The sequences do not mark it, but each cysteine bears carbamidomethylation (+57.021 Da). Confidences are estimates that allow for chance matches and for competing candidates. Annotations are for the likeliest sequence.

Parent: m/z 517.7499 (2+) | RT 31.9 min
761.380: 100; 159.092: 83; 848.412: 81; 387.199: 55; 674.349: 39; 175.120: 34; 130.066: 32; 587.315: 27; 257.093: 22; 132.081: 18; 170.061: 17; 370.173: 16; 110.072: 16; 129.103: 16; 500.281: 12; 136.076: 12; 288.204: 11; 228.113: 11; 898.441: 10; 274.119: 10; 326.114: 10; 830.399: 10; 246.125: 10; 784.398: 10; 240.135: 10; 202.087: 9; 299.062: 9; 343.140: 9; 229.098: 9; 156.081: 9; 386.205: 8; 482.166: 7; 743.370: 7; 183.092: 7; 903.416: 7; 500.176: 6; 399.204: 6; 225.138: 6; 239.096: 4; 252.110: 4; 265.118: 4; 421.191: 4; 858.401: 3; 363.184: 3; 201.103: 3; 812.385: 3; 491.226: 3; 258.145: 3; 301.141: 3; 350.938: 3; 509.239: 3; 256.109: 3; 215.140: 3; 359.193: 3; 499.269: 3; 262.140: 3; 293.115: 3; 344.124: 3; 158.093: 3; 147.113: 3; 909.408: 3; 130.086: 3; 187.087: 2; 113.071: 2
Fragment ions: y1 +R 175.120, y3 +PD 387.199, y4 +L 500.281, y5 +S 587.315, y6 +S 674.349, y7 +S 761.380, y8 +S 848.412, b2 +WS 274.119, y1-NH3 158.093, y3-NH3 370.173, y7-H2O 743.370, y8-H2O 830.399, b2-H2O 256.109, b3-H2O 343.140, a2 246.125, precursor-NH3²⁺ 509.239, W immonium 159.092
Top hit: WSSSSLPDR
Probability: 0.99
PTMs: none
Formula: C44H67N13O16
Mass error: +2.3 ppm
Bonds covered: 7 of 8
Precursor neutral mass: 1033.485 Da

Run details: Taxon: Homo sapiens. Dissociation method: HCD.